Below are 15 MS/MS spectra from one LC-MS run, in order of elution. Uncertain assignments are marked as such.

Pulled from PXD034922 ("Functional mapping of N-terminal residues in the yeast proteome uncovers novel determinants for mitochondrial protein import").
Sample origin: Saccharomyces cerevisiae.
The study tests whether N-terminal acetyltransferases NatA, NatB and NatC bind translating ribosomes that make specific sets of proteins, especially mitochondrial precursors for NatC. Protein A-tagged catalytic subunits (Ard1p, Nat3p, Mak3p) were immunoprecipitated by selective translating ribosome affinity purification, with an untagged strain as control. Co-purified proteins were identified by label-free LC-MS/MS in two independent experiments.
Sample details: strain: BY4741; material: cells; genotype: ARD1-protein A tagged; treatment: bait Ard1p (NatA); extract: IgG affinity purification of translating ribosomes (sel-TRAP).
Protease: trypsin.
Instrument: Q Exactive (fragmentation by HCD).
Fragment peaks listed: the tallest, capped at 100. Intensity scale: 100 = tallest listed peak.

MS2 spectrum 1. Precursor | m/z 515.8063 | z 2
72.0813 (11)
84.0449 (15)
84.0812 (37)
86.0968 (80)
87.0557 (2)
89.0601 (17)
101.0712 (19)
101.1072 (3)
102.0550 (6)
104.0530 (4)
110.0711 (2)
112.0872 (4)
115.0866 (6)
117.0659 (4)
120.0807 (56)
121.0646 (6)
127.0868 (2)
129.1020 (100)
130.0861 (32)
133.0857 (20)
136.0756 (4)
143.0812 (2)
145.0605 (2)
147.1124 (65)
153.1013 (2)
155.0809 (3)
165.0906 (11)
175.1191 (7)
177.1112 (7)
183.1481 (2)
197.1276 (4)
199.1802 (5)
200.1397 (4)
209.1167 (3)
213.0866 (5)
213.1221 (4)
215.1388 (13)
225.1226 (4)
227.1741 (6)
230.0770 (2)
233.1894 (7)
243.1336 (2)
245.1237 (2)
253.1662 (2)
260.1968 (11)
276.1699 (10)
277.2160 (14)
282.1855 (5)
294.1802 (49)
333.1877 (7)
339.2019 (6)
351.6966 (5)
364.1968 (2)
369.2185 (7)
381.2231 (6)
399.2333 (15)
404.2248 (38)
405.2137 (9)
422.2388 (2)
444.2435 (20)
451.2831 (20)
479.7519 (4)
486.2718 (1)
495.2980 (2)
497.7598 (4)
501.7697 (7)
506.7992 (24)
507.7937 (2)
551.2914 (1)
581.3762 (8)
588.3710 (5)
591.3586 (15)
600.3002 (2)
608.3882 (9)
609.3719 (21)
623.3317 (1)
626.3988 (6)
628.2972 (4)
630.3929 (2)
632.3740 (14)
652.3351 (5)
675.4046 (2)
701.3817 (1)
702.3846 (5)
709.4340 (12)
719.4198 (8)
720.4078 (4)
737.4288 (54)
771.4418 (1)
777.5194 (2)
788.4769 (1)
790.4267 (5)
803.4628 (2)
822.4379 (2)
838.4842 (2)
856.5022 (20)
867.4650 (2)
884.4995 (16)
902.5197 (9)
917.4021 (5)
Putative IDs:
- ELRPLQFK - 0.99
Chemical formula: C48H79N13O12
Marked peaks: 84.0449 -> immonium E-H2O, 84.0812 -> immonium K-NH3, 86.0968 -> immonium L/I, 101.0712 -> immonium Q, 101.1072 -> immonium K, 102.0550 -> a1+, 112.0872 -> immonium R-NH3, 120.0807 -> immonium F, 129.1020 -> y1-H2O+, 130.0861 -> y1-NH3+, 147.1124 -> y1+, 215.1388 -> a2+, 225.1226 -> b2-H2O+, 243.1336 -> b2+, 276.1699 -> y2-H2O+, 294.1802 -> y2+, 339.2019 -> PLQ internal, 369.2185 -> b6++, 381.2231 -> b3-H2O+, 399.2333 -> b3+, 405.2137 -> y3-NH3+, 422.2388 -> y3+, 451.2831 -> y7++, 486.2718 -> PLQF internal, 506.7992 -> parent-H2O++, 581.3762 -> a5+, 591.3586 -> b5-H2O+, 609.3719 -> b5+, 632.3740 -> y5+, 709.4340 -> a6+, 719.4198 -> b6-H2O+, 720.4078 -> b6-NH3+, 737.4288 -> b6+, 771.4418 -> y6-NH3+, 788.4769 -> y6+, 856.5022 -> a7+, 867.4650 -> b7-NH3+, 884.4995 -> b7+

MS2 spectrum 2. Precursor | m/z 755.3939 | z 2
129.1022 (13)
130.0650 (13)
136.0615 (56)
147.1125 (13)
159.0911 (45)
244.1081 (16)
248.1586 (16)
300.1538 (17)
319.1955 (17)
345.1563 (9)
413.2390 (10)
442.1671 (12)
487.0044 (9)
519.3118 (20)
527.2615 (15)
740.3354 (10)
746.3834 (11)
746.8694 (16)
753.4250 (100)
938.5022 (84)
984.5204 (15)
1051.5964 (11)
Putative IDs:
- WGTNLGQPHSLATK - 0.99
Chemical formula: C67H104N20O20
Marked peaks: 129.1022 -> y1-H2O+, 147.1125 -> y1+, 159.0911 -> immonium W, 244.1081 -> b2+, 248.1586 -> y2+, 319.1955 -> y3+, 345.1563 -> b3+, 442.1671 -> b4-NH3+, 519.3118 -> y5+, 740.3354 -> b7-NH3+, 746.3834 -> parent-H2O++, 746.8694 -> parent-NH3++, 753.4250 -> y7+, 938.5022 -> y9+, 1051.5964 -> y10+

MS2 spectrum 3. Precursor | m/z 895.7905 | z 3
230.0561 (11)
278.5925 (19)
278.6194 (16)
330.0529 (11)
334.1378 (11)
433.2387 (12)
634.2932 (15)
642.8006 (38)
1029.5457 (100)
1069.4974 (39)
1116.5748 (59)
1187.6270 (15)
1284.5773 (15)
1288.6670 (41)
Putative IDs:
- ADFIGHNSNINTLTASPDGTLIASAGK - 0.90
Chemical formula: C115H185N33O41
Marked peaks: 334.1378 -> b3+, 433.2387 -> y5+, 634.2932 -> b12-NH3++, 642.8006 -> b12++, 1029.5457 -> y11+, 1069.4974 -> b10+, 1116.5748 -> y12+, 1187.6270 -> y13+, 1284.5773 -> b12+, 1288.6670 -> y14+

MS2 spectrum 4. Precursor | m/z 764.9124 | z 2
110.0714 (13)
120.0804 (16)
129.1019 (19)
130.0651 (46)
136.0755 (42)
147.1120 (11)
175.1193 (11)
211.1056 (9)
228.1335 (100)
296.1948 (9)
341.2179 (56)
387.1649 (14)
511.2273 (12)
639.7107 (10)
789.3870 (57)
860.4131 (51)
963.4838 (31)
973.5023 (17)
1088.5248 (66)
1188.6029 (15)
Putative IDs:
- LNLVDLAGSENINR with an M+1 precursor - 0.99
Chemical formula: C64H110N20O23
Marked peaks: 175.1193 -> y1+, 211.1056 -> b2-NH3+, 228.1335 -> b2+, 341.2179 -> b3+, 789.3870 -> y7+, 860.4131 -> y8+, 973.5023 -> y9+, 1088.5248 -> y10+

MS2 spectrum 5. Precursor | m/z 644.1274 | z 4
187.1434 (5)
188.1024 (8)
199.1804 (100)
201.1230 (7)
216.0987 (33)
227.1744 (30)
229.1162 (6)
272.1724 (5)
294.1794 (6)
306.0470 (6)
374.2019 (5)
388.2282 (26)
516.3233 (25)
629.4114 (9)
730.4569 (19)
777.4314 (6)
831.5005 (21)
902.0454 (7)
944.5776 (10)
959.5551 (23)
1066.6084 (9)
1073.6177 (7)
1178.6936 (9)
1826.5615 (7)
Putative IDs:
- LLNTNVDGNIKIVYALTTIKGVGR with an M+1 precursor - 0.90
Chemical formula: C115H198N32O34
Marked peaks: 188.1024 -> NT-CO internal, 199.1804 -> a2+, 216.0987 -> NT internal, 227.1744 -> b2+, 388.2282 -> y4+, 516.3233 -> y5+, 629.4114 -> y6+, 730.4569 -> y7+, 831.5005 -> y8+, 902.0454 -> y17++, 944.5776 -> y9+, 959.5551 -> y18++, 1178.6936 -> y11+

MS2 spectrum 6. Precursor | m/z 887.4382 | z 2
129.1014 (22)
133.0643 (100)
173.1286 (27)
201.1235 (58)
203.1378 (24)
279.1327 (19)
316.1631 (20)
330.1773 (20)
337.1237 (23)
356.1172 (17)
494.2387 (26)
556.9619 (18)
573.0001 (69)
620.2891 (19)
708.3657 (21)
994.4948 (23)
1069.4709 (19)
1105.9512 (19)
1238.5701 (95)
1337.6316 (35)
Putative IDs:
- KAMYTLSAQDEVFSLA - 0.90
Chemical formula: C79H124N18O26S
Marked peaks: 203.1378 -> y2+, 494.2387 -> b4+, 708.3657 -> b6+, 994.4948 -> b9+, 1238.5701 -> b11+, 1337.6316 -> b12+

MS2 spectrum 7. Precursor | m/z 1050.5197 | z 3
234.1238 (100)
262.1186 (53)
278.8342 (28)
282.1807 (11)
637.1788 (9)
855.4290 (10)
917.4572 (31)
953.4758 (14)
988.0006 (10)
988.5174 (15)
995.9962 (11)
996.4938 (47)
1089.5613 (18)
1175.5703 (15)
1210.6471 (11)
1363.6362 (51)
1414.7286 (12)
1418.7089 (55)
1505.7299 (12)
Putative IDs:
- YASYPEHTIIGMPALSPTMTQGNLAAWTK - 0.90
Chemical formula: C142H217N35O42S2
Marked peaks: 282.1807 -> PAL internal, 988.0006 -> y19++, 988.5174 -> y9+, 1089.5613 -> y10+, 1175.5703 -> b10+, 1363.6362 -> b12+, 1414.7286 -> y26++, 1418.7089 -> y13+, 1505.7299 -> y14+

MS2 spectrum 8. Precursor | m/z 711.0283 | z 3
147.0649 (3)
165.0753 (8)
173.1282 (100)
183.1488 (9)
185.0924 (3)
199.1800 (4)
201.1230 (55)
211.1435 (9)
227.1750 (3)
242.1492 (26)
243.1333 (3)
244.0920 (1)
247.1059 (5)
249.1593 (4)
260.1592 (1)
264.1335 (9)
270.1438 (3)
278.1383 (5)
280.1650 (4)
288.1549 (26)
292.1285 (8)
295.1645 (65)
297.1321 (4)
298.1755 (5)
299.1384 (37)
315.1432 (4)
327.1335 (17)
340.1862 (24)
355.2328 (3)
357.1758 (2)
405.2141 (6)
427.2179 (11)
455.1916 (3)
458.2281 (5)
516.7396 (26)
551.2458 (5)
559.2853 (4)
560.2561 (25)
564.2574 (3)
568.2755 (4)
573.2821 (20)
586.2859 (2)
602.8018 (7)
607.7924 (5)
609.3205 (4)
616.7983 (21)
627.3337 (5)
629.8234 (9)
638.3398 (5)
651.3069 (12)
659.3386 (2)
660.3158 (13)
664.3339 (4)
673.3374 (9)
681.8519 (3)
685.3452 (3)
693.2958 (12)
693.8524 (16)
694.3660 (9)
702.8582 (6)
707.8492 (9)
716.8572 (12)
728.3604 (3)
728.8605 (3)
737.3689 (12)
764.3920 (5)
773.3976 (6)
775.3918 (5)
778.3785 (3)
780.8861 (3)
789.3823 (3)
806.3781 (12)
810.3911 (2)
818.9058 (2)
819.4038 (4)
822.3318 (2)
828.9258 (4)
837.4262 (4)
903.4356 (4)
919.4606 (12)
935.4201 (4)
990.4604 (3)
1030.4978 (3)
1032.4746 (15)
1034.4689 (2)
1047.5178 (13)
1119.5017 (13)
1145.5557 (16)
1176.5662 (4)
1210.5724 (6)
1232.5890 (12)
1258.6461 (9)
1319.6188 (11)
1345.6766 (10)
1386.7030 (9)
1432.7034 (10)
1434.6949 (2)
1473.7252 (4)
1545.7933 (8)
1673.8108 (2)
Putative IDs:
- SLSPLEPHSQNEILQYYL - 0.90
Chemical formula: C97H147N23O31
Marked peaks: 173.1282 -> a2+, 201.1230 -> b2+, 260.1592 -> a3+, 270.1438 -> b3-H2O+, 280.1650 -> LSP-H2O internal, 288.1549 -> b3+, 295.1645 -> y2+, 298.1755 -> LSP internal, 340.1862 -> PLE internal, 355.2328 -> ILQ internal, 357.1758 -> NEI internal, 405.2141 -> LQY internal, 427.2179 -> SPLE internal, 455.1916 -> QYY internal, 458.2281 -> y3+, 568.2755 -> y4-H2O+, 586.2859 -> y4+, 609.3205 -> b6-H2O+, 627.3337 -> b6+, 651.3069 -> b12-H2O++, 660.3158 -> b12++, 693.2958 -> PHSQNE internal, 707.8492 -> b13-H2O++, 716.8572 -> b13++, 764.3920 -> b14-H2O++, 773.3976 -> b14++, 837.4262 -> b15++, 1319.6188 -> b12+, 1432.7034 -> b13+, 1545.7933 -> b14+

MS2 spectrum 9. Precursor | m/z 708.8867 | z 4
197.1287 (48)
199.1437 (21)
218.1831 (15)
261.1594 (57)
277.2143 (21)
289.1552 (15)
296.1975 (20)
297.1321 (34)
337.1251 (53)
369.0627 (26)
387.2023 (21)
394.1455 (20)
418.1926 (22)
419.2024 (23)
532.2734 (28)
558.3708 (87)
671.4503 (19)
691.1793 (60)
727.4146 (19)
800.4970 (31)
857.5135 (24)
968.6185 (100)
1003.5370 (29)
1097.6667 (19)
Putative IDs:
- QFGVPVVVAINKFETDTEGEIAAIRK with an M+1 precursor - 0.55
Marked peaks: 296.1975 -> VPV internal, 558.3708 -> y5+, 671.4503 -> y6+, 727.4146 -> b7+, 800.4970 -> y7+, 857.5135 -> y8+, 1003.5370 -> y18++

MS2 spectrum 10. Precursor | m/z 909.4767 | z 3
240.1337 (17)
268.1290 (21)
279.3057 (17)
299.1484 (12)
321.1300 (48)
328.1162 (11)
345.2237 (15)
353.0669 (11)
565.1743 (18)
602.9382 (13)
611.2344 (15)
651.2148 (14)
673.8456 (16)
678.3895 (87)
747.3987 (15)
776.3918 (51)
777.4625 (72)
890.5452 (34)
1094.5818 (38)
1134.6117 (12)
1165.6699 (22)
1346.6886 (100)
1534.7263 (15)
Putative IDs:
- EKYNVIVTFPSTPDDELVSFVGLR with an M+1 precursor - 0.90
Chemical formula: C125H193N29O39
Marked peaks: 240.1337 -> b2-H2O+, 268.1290 -> b4++, 345.2237 -> y3+, 673.8456 -> y12++, 678.3895 -> y6+, 747.3987 -> b6+, 777.4625 -> y7+, 890.5452 -> y8+, 1094.5818 -> b9+, 1134.6117 -> y10+, 1346.6886 -> y12+

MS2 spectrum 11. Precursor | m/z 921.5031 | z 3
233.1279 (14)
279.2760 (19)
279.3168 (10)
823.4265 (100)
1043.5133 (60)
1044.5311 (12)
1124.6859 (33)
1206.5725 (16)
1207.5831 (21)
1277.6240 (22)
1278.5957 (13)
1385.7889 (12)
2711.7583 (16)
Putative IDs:
- ATLELLKLIEPYVAYGYPSYSTIR with an M+2 precursor - 0.60
Marked peaks: 823.4265 -> y7+, 1043.5133 -> y9+, 1124.6859 -> b10+, 1206.5725 -> y10+, 1207.5831 -> y10+ isotope

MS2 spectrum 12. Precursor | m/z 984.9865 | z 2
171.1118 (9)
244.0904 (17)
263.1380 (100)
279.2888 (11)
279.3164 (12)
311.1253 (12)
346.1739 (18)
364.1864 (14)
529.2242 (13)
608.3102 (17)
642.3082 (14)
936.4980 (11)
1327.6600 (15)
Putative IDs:
- GLDQDIEFDLSKPFTPF - 0.90
Chemical formula: C92H133N19O29
Marked peaks: 171.1118 -> b2+, 244.0904 -> DQ internal, 263.1380 -> y2+, 346.1739 -> y3-H2O+, 364.1864 -> y3+, 529.2242 -> b5+, 608.3102 -> y5+, 642.3082 -> b6+, 1327.6600 -> y11+

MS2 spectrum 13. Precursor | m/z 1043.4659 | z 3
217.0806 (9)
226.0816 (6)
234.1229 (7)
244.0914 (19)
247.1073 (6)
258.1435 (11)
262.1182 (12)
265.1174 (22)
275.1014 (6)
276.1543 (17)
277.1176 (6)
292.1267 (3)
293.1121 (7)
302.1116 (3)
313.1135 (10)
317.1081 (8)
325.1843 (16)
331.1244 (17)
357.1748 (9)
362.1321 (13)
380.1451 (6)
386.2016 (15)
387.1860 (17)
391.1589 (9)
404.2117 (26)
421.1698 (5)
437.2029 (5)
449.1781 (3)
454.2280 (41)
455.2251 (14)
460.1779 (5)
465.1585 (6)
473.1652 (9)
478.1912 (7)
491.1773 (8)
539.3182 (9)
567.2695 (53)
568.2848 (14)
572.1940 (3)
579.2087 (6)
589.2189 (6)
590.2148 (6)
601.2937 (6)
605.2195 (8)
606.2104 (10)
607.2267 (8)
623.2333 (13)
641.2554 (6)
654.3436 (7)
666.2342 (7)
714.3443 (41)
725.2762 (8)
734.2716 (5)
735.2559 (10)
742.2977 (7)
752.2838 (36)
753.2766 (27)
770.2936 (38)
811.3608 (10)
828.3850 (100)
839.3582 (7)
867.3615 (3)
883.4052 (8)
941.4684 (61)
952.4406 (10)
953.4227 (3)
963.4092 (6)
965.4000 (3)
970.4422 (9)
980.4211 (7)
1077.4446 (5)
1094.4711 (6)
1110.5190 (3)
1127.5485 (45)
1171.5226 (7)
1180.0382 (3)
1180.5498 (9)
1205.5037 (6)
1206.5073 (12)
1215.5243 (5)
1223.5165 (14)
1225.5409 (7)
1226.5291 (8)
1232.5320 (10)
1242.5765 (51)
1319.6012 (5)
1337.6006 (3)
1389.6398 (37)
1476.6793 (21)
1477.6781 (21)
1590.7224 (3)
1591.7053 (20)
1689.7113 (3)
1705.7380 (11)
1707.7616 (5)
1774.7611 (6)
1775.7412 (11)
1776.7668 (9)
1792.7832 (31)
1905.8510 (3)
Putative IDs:
- EYSENFPLNEISNN(deam)SFDWLNFYQEK - 0.75
- EYSENFPLNEISN(deam)NSFDWLNFYQEK - 0.20
Too few site-determining ions to place the modification firmly.
Marked peaks, taking the likeliest candidate: 217.0806 -> SE internal, 226.0816 -> EN-H2O internal, 234.1229 -> NF-CO internal, 244.0914 -> EN internal, 258.1435 -> y2-H2O+, 262.1182 -> NF internal, 265.1174 -> a2+, 275.1014 -> b2-H2O+, 276.1543 -> y2+, 292.1267 -> YQ internal, 293.1121 -> b2+, 302.1116 -> DW internal, 313.1135 -> SEN-H2O internal, 317.1081 -> SNN(deam) internal, 325.1843 -> PLN internal, 331.1244 -> SEN internal, 357.1748 -> LNE internal, 362.1321 -> b3-H2O+, 380.1451 -> b3+, 386.2016 -> y3-H2O+, 387.1860 -> y3-NH3+, 391.1589 -> ENF internal, 404.2117 -> y3+, 421.1698 -> YQE internal, 449.1781 -> FDW internal, 454.2280 -> PLNE internal, 465.1585 -> N(deam)SFD internal, 478.1912 -> SENF internal, 491.1773 -> b4-H2O+, 567.2695 -> y4+, 605.2195 -> b5-H2O+, 606.2104 -> b5-NH3+, 623.2333 -> b5+, 654.3436 -> PLNEIS internal, 714.3443 -> y5+, 742.2977 -> a6+, 752.2838 -> b6-H2O+, 753.2766 -> b6-NH3+, 770.2936 -> b6+, 811.3608 -> y6-NH3+, 828.3850 -> y6+, 839.3582 -> a7+, 867.3615 -> b7+, 941.4684 -> y7+, 952.4406 -> a8+, 953.4227 -> y15++, 963.4092 -> b8-NH3+, 980.4211 -> b8+, 1077.4446 -> b9-NH3+, 1094.4711 -> b9+, 1110.5190 -> y8-NH3+, 1127.5485 -> y8+, 1171.5226 -> y19-NH3++, 1180.0382 -> y19++, 1205.5037 -> b10-H2O+, 1206.5073 -> b10-NH3+, 1223.5165 -> b10+, 1225.5409 -> y9-NH3+, 1242.5765 -> y9+, 1389.6398 -> y10+, 1476.6793 -> y11+, 1477.6781 -> y11+ isotope, 1591.7053 -> y12+, 1705.7380 -> y13+, 1774.7611 -> y14-H2O+, 1775.7412 -> y14-NH3+, 1792.7832 -> y14+, 1905.8510 -> y15+

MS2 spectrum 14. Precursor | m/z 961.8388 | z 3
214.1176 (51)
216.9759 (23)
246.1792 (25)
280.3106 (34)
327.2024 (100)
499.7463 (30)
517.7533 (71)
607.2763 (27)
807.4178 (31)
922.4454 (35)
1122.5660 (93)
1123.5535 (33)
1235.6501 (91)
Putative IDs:
- NVLIFDLGGGTFDVSLLSIDEGVFEVK - 0.90
Chemical formula: C133H207N29O42
Marked peaks: 214.1176 -> b2+, 246.1792 -> y2+, 327.2024 -> b3+, 807.4178 -> y7+, 922.4454 -> y8+, 1122.5660 -> y10+, 1235.6501 -> y11+

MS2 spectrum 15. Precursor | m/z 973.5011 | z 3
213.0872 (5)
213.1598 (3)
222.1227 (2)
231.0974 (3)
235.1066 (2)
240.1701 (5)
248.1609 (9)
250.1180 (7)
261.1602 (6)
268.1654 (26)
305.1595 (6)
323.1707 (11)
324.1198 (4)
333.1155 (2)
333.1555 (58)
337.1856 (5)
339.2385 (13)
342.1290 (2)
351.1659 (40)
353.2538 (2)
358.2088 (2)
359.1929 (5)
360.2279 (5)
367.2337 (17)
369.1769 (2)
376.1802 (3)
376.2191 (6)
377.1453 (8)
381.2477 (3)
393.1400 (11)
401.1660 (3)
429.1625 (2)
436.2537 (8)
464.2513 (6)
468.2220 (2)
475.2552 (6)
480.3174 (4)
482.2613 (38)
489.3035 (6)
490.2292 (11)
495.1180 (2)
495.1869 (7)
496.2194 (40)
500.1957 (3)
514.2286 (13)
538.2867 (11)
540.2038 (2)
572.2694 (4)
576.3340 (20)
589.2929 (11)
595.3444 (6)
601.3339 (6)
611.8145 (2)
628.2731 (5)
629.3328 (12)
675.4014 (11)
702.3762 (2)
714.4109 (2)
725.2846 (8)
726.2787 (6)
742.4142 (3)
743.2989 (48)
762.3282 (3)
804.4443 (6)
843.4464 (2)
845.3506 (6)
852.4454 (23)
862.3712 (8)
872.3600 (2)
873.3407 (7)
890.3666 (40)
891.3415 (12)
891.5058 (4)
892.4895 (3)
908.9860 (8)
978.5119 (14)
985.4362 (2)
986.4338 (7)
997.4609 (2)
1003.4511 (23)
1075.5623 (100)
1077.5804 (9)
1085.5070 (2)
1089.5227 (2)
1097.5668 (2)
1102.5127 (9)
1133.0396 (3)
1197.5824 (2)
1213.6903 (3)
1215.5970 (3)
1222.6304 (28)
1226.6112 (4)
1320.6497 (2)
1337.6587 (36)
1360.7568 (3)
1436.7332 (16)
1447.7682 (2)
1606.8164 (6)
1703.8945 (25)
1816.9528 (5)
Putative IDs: no confident match